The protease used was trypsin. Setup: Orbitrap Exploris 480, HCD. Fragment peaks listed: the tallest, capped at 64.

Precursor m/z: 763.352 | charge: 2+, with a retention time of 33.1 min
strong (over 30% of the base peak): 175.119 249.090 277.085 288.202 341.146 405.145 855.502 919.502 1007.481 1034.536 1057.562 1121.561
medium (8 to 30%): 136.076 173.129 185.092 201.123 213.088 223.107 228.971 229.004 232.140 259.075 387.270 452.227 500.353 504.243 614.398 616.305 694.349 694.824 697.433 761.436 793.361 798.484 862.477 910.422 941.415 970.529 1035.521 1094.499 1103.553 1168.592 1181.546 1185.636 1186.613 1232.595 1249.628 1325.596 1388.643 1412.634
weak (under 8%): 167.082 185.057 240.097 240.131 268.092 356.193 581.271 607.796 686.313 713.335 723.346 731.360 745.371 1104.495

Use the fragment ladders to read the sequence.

Given a precursor m/z of 763.352 and a charge of 2+, the neutral mass equals 1524.689 Da.

For the y series, read from the C-terminus and start from water plus a proton (19.018):
y1 175.119: +156.101 = R
y2 288.202: +113.083 = L/I
y3 387.270: +99.068 = V
y4 500.353: +113.083 = L/I
y5 614.398: +114.045 = N
y6 761.436: +147.038 = M(+15.99)
y7 862.477: +101.041 = T
y8 919.502: +57.025 = G
y9 1034.536: +115.034 = D
y10 1121.561: +87.025 = S
y11 1249.628: +128.067 = Q
Between the last y ion and the whole peptide (MH+): 276.07 = perhaps E + M(+15.99) (order unknown)

b ions in order from the N-terminus, measured from a proton (1.007):
b2 277.085: +276.078 = perhaps E + M(+15.99) (order unknown)
b3 405.145: +128.060 = Q

That gives (276.078 Da)QSDGTM[+15.9949]NLVLR; these steps do not settle the rest. Read L as L or I.

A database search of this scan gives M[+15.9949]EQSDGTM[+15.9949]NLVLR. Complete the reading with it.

276.078 = M[+15.9949]E (calculated 276.078)
The whole peptide comes to 1524.691 Da, against 1524.689 measured.

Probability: 99%
Marked peaks: 1121.561 y10 | 1057.562 y10-CH4SO | 175.119 y1 | 919.502 y8 | 277.085 b2 | 855.502 y8-CH4SO | 249.090 a2 | 288.202 y2 | 405.145 b3 | 1034.536 y9 | 341.146 b3-CH4SO | 387.270 y3 | 970.529 y9-CH4SO | 614.398 y5 | 1249.628 y11 | 259.075 b2-H2O | 761.436 y6 | 616.305 y11-H2O++ | 862.477 y7 | 1103.553 y10-H2O | 213.088 b2-CH4SO | 697.433 y6-CH4SO | 798.484 y7-CH4SO | 500.353 y4 | 1232.595 y11-NH3